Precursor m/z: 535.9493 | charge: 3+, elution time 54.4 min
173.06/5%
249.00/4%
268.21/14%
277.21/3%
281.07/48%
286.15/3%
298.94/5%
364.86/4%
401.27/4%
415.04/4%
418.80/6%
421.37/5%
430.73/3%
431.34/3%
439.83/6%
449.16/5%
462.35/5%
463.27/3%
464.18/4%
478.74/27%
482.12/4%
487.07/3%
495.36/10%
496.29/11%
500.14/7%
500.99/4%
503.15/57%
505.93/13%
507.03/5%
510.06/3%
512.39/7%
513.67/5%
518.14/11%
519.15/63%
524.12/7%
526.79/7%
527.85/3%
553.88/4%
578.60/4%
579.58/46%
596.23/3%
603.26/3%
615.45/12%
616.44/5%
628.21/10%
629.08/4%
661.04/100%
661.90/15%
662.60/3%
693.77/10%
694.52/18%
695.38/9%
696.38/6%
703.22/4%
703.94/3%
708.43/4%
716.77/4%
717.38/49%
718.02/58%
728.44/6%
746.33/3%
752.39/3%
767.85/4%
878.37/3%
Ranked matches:
* ATIYFSSPLMPHNK (secure)
Mods: none
Molecular formula: C74H112N18O20S
Calculated mass: 1604.8021 Da
Mass error: +14.9 ppm
Intensity explained: 37%
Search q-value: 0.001
Precursor neutral mass: 1604.826 Da
Order taken from the database: P8-M10, P11-K14
Peak identities: 495.36: y4 | 418.80: y7(2+) | 462.35: y8(2+) | 505.93: y9(2+) | 579.58: y10(2+) | 661.04: y11(2+) | 717.38: y12(2+) | 478.74: y12(3+) | 767.85: y13(2+) | 173.06: b2 | 286.15: b3 | 449.16: b4 | 596.23: b5 | 268.21: b3-H2O

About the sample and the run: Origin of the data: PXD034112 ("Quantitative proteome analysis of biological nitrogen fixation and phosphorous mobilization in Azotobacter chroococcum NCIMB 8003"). Sample details: organism: Azotobacter chroococcum; strain: NCIMB 8003; material: cells. The sample was digested using trypsin. Spectra from Orbitrap Fusion, fragmentation method CID. Low-resolution MS/MS; allow 0.5 m/z on fragment masses.